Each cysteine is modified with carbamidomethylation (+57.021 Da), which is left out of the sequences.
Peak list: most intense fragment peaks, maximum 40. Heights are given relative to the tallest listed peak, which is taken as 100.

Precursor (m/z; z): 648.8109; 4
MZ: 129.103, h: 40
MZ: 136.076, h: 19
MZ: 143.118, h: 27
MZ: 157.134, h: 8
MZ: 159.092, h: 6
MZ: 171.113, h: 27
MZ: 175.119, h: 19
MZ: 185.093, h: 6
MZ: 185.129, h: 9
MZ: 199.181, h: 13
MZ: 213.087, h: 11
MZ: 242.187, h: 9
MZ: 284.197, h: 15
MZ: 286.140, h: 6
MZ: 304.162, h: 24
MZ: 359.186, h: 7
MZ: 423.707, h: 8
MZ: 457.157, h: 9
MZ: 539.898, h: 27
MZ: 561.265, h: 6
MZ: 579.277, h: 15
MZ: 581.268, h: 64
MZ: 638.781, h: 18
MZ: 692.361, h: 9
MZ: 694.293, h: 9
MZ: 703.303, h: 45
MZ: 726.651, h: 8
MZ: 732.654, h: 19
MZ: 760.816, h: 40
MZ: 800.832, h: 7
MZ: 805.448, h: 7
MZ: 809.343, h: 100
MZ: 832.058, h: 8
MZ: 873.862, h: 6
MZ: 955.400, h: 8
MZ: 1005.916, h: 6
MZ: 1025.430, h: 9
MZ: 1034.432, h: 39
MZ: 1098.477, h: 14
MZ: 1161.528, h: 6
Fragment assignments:
175.119 y1
304.162 y2
359.186 y5²⁺
423.707 y6²⁺
1161.528 y8
581.268 y8²⁺
638.781 y9²⁺
703.303 y10²⁺
760.816 y11²⁺
809.343 y12²⁺
539.898 y12³⁺
873.862 y13²⁺
955.400 y14²⁺
1005.916 y15²⁺
1034.432 y16²⁺
1098.477 y17²⁺
732.654 y17³⁺
171.113 b2
284.197 b3
694.293 y10-H2O²⁺
800.832 y12-NH3²⁺
1025.430 y16-H2O²⁺
143.118 a2
157.134 internal AI-CO
185.093 internal PD-CO
185.129 internal AI
213.087 internal PD
242.187 internal IK
457.157 internal PDED
136.076 immonium Y
159.092 immonium W
Best match: VAIIKGTYEPDEDWEEQREER
P(correct): 99%
PTMs: none | Molecular formula: C112H170N30O41 | Monoisotopic mass: 2591.2140 Da | Error: +0.2 ppm | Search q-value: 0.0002 | Protein: Aquaporin-5 (AQP5, P55064) | Position in protein: 236-256 | Precursor neutral mass: 2591.214 Da | Order taken from the database: V1-A2, W14-E15, Q17-E19

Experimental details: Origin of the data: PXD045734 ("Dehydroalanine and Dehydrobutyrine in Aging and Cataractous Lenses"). Organism of origin: Homo sapiens. The study quantifies dehydroalanine and dehydrobutyrine modifications on human lens proteins as a function of donor age and age-related nuclear cataract. Lenses from donors of different age groups, with or without cataract, were dissected into regions and fractionated by solubility before label-free proteomics. Experimental condition: material: lens fiber cells; extract: urea-insoluble fraction. The peptides result from digestion with trypsin. Acquisition details: instrument Q Exactive, fragmentation HCD.